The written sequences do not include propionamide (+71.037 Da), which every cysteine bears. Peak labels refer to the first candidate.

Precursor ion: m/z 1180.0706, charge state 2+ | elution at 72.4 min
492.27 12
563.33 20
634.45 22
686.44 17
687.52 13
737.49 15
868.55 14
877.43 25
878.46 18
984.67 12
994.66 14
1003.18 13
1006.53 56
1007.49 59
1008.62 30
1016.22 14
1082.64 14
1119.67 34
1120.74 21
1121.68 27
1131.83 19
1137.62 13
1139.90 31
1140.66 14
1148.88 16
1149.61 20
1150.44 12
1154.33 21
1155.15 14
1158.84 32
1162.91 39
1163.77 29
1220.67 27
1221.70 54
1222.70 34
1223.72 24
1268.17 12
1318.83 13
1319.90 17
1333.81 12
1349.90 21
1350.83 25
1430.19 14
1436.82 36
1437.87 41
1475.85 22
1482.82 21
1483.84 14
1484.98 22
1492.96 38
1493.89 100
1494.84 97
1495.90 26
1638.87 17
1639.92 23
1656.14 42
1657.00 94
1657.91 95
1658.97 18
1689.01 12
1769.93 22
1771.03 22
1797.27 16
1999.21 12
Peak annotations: 492.27 is y4, 563.33 is y5, 634.45 is y6, 686.44 is b7-H2O, 877.43 is y8, 1006.53 is y9, 1119.67 is y10, 1120.74 is y10 isotope, 1121.68 is b11-H2O, 1220.67 is y11, 1475.85 is y14-NH3, 1482.82 is b14, 1483.84 is b14 isotope, 1492.96 is y14, 1638.87 is y15-NH3, 1656.14 is y15
Possible peptides: {"EGGISFIYGSQTIENEAAM[+15.9949]VAR": 0.90}
Formula: C101H159N27O36S
Calculated monoisotopic mass: 2358.1162 Da
Cleavages seen: 9 of 21
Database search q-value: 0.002
Protein match: Inositol-5'-monophosphate dehydrogenase (IMP dehydrogenase) (IMPDH) (IMPD) (guaB, Q185K9)
Position in protein: 74-95
Observed mass: 2358.127 Da
Order not fixed by the main ion series: E1-I7, G9-Q11, N15-E16, M19-R22

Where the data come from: This sample is of Clostridioides difficile 630 origin. Sample conditions: strain: 630Δerm; material: cells; extract: cytosolic protein fraction; medium: brain heart infusion (BHI) complex medium; time: late exponential phase; internal standard: 15N-labelled cells grown on 15N-CDCM. The proteins had been digested by trypsin. Acquisition: CID on LTQ Orbitrap Velos. Fragment tolerance: 0.5 m/z.